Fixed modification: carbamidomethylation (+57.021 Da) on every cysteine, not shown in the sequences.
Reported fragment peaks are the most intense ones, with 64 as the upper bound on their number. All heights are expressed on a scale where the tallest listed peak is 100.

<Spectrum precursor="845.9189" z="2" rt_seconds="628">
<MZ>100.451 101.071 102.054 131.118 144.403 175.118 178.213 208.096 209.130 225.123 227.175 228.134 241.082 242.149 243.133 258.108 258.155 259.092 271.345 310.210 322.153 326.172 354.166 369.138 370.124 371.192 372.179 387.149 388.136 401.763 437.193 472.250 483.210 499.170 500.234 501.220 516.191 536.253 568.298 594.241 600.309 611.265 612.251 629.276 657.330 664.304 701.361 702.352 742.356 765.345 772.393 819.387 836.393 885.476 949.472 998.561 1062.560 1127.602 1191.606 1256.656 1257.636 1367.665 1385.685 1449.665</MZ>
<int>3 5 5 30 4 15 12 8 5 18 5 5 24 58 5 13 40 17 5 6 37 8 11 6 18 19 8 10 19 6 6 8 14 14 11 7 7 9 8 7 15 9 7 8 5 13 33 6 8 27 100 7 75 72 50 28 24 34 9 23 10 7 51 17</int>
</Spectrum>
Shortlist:
1) LQEEELLATQVDM[Oxidation]R (low)
2) LQEEEILATQVDM[Oxidation]R (low)
These differ only by I and L, which have the same mass.
Annotation for the leading candidate: y7-64 (772.39), y7 (836.39), y8-64 (885.48), b2 (242.15), y12-64 (1385.69), y8 (949.47), y2-64 (258.16), y2 (322.15), y10-64 (1127.60), y9-64 (998.56), y6 (765.35), y9 (1062.56), b3 (371.19), int. EEE (388.14), b2-17 (225.12), int. EEE-18 (370.12), y5-64 (600.31), y1 (175.12), b4-17 (483.21), y5 (664.30), b4 (500.23), b3-17 (354.17), int. QEE (387.15), b5-18 (611.27), y10 (1191.61), y4 (536.25), y4-64 (472.25), b5 (629.28), b6 (742.36), int. EEEL (501.22), int. QEEE (516.19), b5-17 (612.25), int. QEE-18 (369.14), imm(E) (102.05), imm(Q) (101.07)

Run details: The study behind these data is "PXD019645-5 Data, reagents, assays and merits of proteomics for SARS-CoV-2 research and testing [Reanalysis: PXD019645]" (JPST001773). Proteolysis was carried out with trypsin. Spectra were acquired on Orbitrap Fusion Lumos.